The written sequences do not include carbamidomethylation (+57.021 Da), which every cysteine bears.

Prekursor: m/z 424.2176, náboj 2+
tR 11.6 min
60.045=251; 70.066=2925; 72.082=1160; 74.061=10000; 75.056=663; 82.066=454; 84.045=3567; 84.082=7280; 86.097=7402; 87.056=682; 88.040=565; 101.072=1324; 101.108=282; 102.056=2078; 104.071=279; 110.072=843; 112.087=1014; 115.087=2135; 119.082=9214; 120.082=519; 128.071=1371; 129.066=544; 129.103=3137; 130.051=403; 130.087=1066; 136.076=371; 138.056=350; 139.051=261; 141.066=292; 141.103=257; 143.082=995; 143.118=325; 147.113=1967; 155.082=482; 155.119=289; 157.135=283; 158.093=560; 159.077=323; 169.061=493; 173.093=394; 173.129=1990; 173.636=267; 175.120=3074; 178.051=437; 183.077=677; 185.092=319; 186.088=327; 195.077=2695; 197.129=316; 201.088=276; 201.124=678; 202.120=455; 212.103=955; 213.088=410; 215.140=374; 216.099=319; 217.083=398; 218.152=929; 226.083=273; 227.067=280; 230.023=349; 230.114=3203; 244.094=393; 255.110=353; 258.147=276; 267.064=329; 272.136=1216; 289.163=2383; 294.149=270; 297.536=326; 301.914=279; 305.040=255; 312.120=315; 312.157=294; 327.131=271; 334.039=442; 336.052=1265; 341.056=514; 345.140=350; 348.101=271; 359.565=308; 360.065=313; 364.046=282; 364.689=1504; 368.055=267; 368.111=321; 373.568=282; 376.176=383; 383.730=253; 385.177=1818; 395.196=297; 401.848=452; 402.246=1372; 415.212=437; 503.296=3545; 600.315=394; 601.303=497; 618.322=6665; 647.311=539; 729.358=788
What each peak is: 74.061 (a1+); 86.097 (imm(L/I)); 618.322 (y5+); 84.045 (imm(Q-NH3)); 503.296 (y4+); 230.114 (b2+); 175.120 (y1+); 289.163 (y2+); 364.689 (y6-H2O++); 402.246 (y3+); 101.072 (imm(Q)); 272.136 (y2-NH3+); 112.087 (imm(R-NH3)); 212.103 (b2-H2O+); 729.358 (y6-NH3+); 87.056 (imm(N)); 88.040 (imm(D)); 158.093 (y1-NH3+); 202.120 (a2+); 415.212 (precursor-H2O++); 213.088 (b2-NH3+); 600.315 (y5-H2O+); 345.140 (b3+); 327.131 (b3-H2O+)
Sequence: TQDTINR (prob. 0.99)
Cleavages seen: 5 of 6 | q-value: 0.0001 | Source protein: DDRGK domain-containing protein 1 (DDRGK1, Q96HY6)

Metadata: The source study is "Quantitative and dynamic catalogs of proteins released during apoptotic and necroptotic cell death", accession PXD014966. The sample was sourced from Homo sapiens. Sample details: time: 7 h; method: label-free. Enzyme used for proteolysis: trypsin. For these spectra the fragmentation method was HCD.